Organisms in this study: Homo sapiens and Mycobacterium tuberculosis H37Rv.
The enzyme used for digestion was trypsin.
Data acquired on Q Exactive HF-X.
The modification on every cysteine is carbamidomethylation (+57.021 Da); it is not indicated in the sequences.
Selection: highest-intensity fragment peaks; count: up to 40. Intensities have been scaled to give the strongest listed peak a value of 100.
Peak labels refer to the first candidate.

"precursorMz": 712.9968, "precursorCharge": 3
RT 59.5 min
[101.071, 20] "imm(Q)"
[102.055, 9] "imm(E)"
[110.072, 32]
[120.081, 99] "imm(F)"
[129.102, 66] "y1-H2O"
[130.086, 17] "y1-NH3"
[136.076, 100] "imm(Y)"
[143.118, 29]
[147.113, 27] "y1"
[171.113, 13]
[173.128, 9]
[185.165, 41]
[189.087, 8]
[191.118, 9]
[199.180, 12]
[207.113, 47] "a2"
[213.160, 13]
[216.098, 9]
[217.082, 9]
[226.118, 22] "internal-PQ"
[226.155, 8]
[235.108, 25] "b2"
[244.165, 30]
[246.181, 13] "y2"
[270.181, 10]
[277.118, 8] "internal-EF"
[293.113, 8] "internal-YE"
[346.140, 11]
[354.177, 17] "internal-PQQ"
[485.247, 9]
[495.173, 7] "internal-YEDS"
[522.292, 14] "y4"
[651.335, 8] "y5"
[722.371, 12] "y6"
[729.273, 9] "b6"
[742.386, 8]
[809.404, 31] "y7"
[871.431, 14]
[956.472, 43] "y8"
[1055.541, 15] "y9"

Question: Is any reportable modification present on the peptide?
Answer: None to report.

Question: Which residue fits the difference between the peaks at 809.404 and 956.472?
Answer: With a residue mass of 147.068, phenylalanine (F) matches the gap of 147.068.

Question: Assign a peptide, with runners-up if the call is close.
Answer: AYYEDSPQQVFSAEFEVK [firm]

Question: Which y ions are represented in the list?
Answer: y1, y2, y4, y5, y6, y7, y8 and y9.

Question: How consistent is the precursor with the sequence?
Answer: Using the theoretical m/z of 712.9969, one obtains an error of -0.1 ppm.